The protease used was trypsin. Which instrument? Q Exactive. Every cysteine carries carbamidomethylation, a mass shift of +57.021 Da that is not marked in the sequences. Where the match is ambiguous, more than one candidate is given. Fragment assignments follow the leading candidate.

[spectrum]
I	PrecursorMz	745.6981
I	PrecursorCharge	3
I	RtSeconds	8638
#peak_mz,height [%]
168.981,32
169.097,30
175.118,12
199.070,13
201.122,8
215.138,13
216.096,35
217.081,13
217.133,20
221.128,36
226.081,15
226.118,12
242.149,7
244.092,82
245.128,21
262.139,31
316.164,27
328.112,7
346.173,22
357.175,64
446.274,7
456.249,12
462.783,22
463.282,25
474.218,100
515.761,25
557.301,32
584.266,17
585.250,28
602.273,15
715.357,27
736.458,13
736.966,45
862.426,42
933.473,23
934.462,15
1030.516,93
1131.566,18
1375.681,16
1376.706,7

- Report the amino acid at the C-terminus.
  That is lysine (K).

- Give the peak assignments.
  - internal-PA, 169.097
- internal-TD-H2O, 199.070
- internal-VT, 201.122
- a2, 216.096
- internal-TD, 217.081
- internal-PF-CO, 217.133
- b2-H2O, 226.081
- internal-QP, 226.118
- internal-LQ, 242.149
- b2, 244.092
- internal-PF, 245.128
- y2, 262.139
- internal-PAF, 316.164
- internal-PDD, 328.112
- internal-PFT, 346.173
- b3, 357.175
- b4, 456.249
- y4, 474.218
- y9++, 515.761
- y5-H2O, 584.266
- y5-NH3, 585.250
- y5, 602.273
- y6, 715.357
- y7, 862.426
- y9, 1030.516
- y10, 1131.566
- y12, 1375.681

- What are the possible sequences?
  NEIVTDTSPFTPAFLQPDDK
ID confidence: 99%

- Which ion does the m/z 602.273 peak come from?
  The peak at m/z 602.273 comes from y5, that is, the last 5 residues (QPDDK), charge 1+.

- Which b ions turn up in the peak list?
  b2, b3 and b4.

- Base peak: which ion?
  m/z 474.218 is identified as y4, representing the last 4 residues (PDDK), charge 1+.